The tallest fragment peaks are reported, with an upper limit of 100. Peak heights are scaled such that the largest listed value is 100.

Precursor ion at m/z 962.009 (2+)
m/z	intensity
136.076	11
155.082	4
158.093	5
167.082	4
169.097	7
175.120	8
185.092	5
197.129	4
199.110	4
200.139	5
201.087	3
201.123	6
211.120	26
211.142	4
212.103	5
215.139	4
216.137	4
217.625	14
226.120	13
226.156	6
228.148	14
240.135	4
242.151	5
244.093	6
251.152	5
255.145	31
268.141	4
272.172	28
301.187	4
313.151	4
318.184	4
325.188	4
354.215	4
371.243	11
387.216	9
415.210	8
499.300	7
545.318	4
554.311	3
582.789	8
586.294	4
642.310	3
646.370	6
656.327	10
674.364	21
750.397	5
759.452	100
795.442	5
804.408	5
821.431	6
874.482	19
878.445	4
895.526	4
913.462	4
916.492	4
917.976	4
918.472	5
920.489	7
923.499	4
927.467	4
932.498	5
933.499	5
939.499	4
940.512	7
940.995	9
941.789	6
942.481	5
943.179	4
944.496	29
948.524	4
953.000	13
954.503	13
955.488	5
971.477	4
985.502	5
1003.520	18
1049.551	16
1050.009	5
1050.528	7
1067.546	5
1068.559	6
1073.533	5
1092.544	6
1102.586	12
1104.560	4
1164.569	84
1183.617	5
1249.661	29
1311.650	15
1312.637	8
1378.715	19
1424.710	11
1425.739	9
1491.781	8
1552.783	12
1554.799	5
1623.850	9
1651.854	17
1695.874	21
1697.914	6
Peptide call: ARGFLEFVEDFIQVPR
Assignment confidence: 99%
Other contenders: none
PTMs: none; Chemical formula: C90H135N23O24; Bonds covered: 13 of 15; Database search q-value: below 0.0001; Neutral mass: 1922.003 Da
Matched peaks: y1-NH3 158.093; y1 175.120; int. VP 197.129; b2-NH3 211.120; b2 228.148; int. IQ 242.151; y2-NH3 255.145; b3-NH3 268.141; y2 272.172; int. GFL 318.184; int. QVP 325.188; y3-NH3 354.215; y3 371.243; b4-NH3 415.210; y4 499.300; b5 545.318; b10(2+) 582.789; a6 646.370; b11(2+) 656.327; b6 674.364; y6 759.452; b7-NH3 804.408; b7 821.431; y7 874.482; y15-NH3(2+) 917.976; y15-NH3(2+) isotope 918.472; b8 920.489; precursor-H2O(2+) 953.000; y8-H2O 985.502; y8 1003.520; b9 1049.551; y9 1102.586; b10 1164.569; y10 1249.661; b11 1311.650; y11 1378.715; b12 1424.710; y12 1491.781; b13 1552.783; a14 1623.850; b14 1651.854; y14 1695.874

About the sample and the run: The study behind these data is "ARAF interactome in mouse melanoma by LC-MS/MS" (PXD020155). Biological source: Mus musculus. Experimental condition: strain: NRAS-mutated mouse melanoma cells; material: cultured melanoma cells; medium: HAM F-12 with 10% fetal bovine serum; extract: anti-ARAF immunoprecipitation, on-bead tryptic digest. Digestion: trypsin. Tandem mass spectra were obtained on Q Exactive HF-X by means of HCD fragmentation.